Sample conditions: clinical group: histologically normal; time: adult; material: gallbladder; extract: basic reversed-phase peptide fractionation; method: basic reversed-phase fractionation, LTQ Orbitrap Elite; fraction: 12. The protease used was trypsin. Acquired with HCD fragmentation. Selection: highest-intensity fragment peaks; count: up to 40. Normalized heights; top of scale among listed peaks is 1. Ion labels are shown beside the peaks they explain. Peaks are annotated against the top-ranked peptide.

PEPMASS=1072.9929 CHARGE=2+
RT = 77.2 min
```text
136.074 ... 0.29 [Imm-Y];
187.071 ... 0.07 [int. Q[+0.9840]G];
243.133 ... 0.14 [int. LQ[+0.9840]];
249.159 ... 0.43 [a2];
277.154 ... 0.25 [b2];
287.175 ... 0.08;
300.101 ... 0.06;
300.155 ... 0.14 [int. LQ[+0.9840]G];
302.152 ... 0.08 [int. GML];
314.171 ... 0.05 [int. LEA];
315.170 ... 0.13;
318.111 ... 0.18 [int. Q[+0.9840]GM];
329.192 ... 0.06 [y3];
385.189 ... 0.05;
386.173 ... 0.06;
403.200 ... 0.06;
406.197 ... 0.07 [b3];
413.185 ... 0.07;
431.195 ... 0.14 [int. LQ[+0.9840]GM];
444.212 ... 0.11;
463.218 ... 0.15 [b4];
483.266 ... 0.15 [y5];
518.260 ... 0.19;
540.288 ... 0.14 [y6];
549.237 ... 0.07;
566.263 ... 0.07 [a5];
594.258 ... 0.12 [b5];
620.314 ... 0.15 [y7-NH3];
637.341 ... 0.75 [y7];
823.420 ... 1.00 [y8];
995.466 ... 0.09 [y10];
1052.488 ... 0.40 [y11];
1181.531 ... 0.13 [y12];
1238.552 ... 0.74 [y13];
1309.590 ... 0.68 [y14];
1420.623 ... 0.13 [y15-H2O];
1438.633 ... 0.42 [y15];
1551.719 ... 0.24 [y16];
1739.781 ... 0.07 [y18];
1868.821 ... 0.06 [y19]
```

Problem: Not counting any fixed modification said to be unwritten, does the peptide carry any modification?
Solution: Yes, this peptide carries deamidation on Q3.

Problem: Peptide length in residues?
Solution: Residue count: 21.

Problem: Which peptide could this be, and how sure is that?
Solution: YLQ[+0.9840]GMLEAGEGGDWPGPGGPR
Probability correct: 0.99

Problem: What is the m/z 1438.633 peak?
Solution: m/z: 1438.633 | Ion: y15 | Description: the last 15 residues (EAGEGGDWPGPGGPR), charge 1+

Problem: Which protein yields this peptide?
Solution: PDZ and LIM domain protein 4 (PDLIM4, P50479), residues 213 to 233.

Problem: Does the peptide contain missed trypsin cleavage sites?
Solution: No, none.

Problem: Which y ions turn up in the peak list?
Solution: y3, y5, y6, y7, y8, y10, y11, y12, y13, y14, y15, y16, y18 and y19.